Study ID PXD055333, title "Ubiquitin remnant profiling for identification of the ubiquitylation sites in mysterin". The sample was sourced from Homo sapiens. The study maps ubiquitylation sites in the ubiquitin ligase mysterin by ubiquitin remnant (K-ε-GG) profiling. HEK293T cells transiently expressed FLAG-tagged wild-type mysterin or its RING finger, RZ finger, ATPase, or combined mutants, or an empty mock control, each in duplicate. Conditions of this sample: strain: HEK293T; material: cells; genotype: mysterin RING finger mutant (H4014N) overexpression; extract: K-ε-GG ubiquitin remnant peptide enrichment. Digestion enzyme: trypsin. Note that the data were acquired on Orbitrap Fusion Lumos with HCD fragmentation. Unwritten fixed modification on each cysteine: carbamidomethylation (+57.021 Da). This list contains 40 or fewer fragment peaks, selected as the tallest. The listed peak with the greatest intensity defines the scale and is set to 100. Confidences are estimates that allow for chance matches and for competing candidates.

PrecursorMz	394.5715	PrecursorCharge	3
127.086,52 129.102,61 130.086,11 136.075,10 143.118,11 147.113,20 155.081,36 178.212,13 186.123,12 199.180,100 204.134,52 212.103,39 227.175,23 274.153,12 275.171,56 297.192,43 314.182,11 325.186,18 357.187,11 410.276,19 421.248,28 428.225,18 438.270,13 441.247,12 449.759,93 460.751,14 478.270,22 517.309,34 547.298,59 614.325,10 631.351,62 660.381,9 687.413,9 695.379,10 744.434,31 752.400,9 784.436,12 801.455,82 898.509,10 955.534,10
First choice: ILGPGLNK(+114.04)AGK
Assignment confidence: 99%
Theoretical neutral mass: 1180.6928 Da
Share of listed intensity explained: 81%
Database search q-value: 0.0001
Measured neutral mass: 1180.693 Da
Order not fixed by the main ion series: none
Identified fragments:
127.086,52 [internal GP-CO] 129.102,61 [y1-H2O] 130.086,11 [y1-NH3] 136.075,10 [?] 143.118,11 [?] 147.113,20 [y1] 155.081,36 [internal GP] 178.212,13 [?] 186.123,12 [y2-H2O] 199.180,100 [a2] 204.134,52 [y2] 212.103,39 [internal GPG] 227.175,23 [b2] 274.153,12 [?] 275.171,56 [y3] 297.192,43 [?] 314.182,11 [internal K(+114.04)A] 325.186,18 [internal LGPG] 357.187,11 [internal NK(+114.04)] 410.276,19 [a5] 421.248,28 [?] 428.225,18 [internal NK(+114.04)A] 438.270,13 [b5] 441.247,12 [y8-NH3^2] 449.759,93 [y8^2] 460.751,14 [?] 478.270,22 [y9^2] 517.309,34 [y4] 547.298,59 [?] 614.325,10 [y5-NH3] 631.351,62 [y5] 660.381,9 [?] 687.413,9 [?] 695.379,10 [internal PGLNK(+114.04)A] 744.434,31 [y6] 752.400,9 [?] 784.436,12 [y7-NH3] 801.455,82 [y7] 898.509,10 [y8] 955.534,10 [y9]